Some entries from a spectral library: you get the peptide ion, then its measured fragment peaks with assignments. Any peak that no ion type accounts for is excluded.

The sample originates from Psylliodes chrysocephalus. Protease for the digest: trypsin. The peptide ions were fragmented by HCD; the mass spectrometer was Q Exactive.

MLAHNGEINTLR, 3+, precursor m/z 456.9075
<peaks>
104.053 : 724 M immonium
110.072 : 653 H immonium
175.119 : 513 y1
209.104 : 442 internal AH
217.137 : 967 a2
245.130 : 247 b2
389.250 : 319 y3
503.294 : 999 y4
518.764 : 201 y9-NH3 2+
527.276 : 399 y9 2+
562.792 : 210 y10 2+
616.375 : 231 y5
619.341 : 258 y11 2+
753.334 : 446 b7
802.440 : 225 y7
916.485 : 362 y8
</peaks>
Confidence in the match: 99%

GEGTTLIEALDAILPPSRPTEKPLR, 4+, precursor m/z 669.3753
<peaks>
187.071 : 58 b2
187.144 : 24 internal TL-CO
215.139 : 33 internal TL
243.134 : 29 internal IE
244.093 : 20 b3
300.155 : 36 internal ALD
314.172 : 25 internal IEA
345.138 : 19 b4
426.582 : 133 y11 3+
428.174 : 18 b5-H2O
429.198 : 19 internal EALD
513.351 : 35 y4
541.261 : 33 b6-H2O
590.844 : 121 y10 2+
630.858 : 53 y11-NH3 2+
639.370 : 999 y11 2+
654.349 : 25 b7-H2O
672.352 : 21 b7
695.912 : 317 y12 2+
752.454 : 139 y13 2+
787.973 : 119 y14 2+
845.487 : 198 y15 2+
854.428 : 25 b9-H2O
872.436 : 22 b9
902.028 : 66 y16 2+
937.547 : 78 y17 2+
1002.069 : 95 y18 2+
1100.552 : 27 b11
1153.574 : 32 b12-H2O
1171.585 : 42 b12
</peaks>
Confidence in the match: 99%

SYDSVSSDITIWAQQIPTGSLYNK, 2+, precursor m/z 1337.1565
<peaks>
261.156 : 62 y2
366.131 : 61 b3
424.218 : 74 y3
435.151 : 75 b4-H2O
453.162 : 58 b4
524.233 : 37 a5
534.219 : 100 b5-H2O
537.305 : 46 y4
552.229 : 51 b5
619.309 : 34 internal PTGSLY
624.341 : 33 y5
681.362 : 60 y6
823.302 : 40 b8-H2O
841.313 : 69 b8
861.445 : 65 y8-H2O
862.438 : 67 y8-NH3
879.457 : 999 y8
936.392 : 44 b9-H2O
954.399 : 47 b9
992.543 : 151 y9
1037.442 : 96 b10-H2O
1055.445 : 34 b10
1103.576 : 45 y10-NH3
1120.601 : 57 y10
1150.529 : 69 b11-H2O
1231.635 : 60 y11-NH3
1248.660 : 85 y11
1319.694 : 200 y12
1488.753 : 37 y13-NH3
1505.777 : 345 y13
1618.856 : 79 y14
1719.906 : 107 y15
2122.107 : 36 y19
</peaks>
Confidence in the match: 99%

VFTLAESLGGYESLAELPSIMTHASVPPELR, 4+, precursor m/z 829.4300
<peaks>
247.144 : 95 b2
288.203 : 135 y2
314.170 : 85 internal LAE
348.191 : 119 b3
512.277 : 78 y14 3+
514.299 : 116 y4
611.351 : 621 y5
661.362 : 112 b6
767.906 : 999 y14 2+
797.455 : 166 y7
824.451 : 236 y15 2+
868.491 : 197 y8
879.963 : 74 y16-H2O 2+
888.970 : 298 y16 2+
924.485 : 532 y17 2+
957.490 : 75 b10-H2O
1005.551 : 145 y9
1024.548 : 89 y19 2+
1106.595 : 130 y10
1138.566 : 74 b11
1237.630 : 152 y11
1336.644 : 86 b13-H2O
1534.810 : 120 y14
</peaks>
Confidence in the match: 99%

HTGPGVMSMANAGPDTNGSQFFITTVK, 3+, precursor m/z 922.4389
<peaks>
213.087 : 244 internal PD
239.114 : 277 b2
246.180 : 200 y2
270.108 : 237 internal GPD
314.135 : 229 internal PDT
347.228 : 358 y3
375.173 : 186 b4-H2O
440.694 : 176 b9-H2O 2+
448.276 : 991 y4
485.213 : 286 b10 2+
531.267 : 196 b6-H2O
549.277 : 396 b6
561.361 : 381 y5
577.757 : 418 b12 2+
680.320 : 397 b7
708.429 : 387 y6
749.337 : 237 b8-H2O
767.350 : 360 b8
768.888 : 335 y14-H2O 2+
769.384 : 469 y14-NH3 2+
777.894 : 680 y14 2+
797.402 : 173 y15-H2O 2+
797.894 : 197 y15-NH3 2+
806.405 : 354 y15 2+
855.499 : 425 y7
898.392 : 413 b9
969.426 : 607 b10
983.558 : 262 y8
1070.589 : 260 y9
1083.470 : 545 b11
1127.610 : 828 y10
1154.507 : 839 b12
1194.509 : 229 b13-NH3
1211.528 : 999 b13
1241.651 : 541 y11
1342.695 : 330 y12
1537.752 : 165 y14-NH3
1554.778 : 472 y14
1611.801 : 412 y15
</peaks>
Confidence in the match: 99%

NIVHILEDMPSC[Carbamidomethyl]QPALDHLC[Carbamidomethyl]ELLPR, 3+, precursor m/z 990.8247
<peaks>
223.156 : 155 internal HI-CO
228.134 : 418 b2
237.135 : 176 internal VH
251.150 : 233 internal HI
272.172 : 453 y2
327.202 : 227 b3
350.219 : 158 internal IVH
385.256 : 172 y3
464.261 : 979 b4
473.181 : 252 internal PSC[Carbamidomethyl]Q
577.347 : 738 b5
690.431 : 322 b6
717.383 : 559 y12 2+
787.414 : 322 y6
819.472 : 181 b7
882.101 : 478 y22 3+
900.499 : 250 y7
934.501 : 430 b8
953.470 : 897 y16 2+
985.156 : 212 p-NH3 3+
1018.989 : 451 y17 2+
1037.555 : 460 y8
1065.540 : 515 b9
1076.497 : 236 y18 2+
1141.031 : 304 y19 2+
1152.582 : 413 y9
1197.573 : 831 y20 2+
1254.112 : 366 y21 2+
1265.668 : 214 y10
1322.629 : 329 y22 2+
1433.757 : 999 y12
1537.714 : 189 b13
1905.947 : 156 y16
</peaks>
Confidence in the match: 99%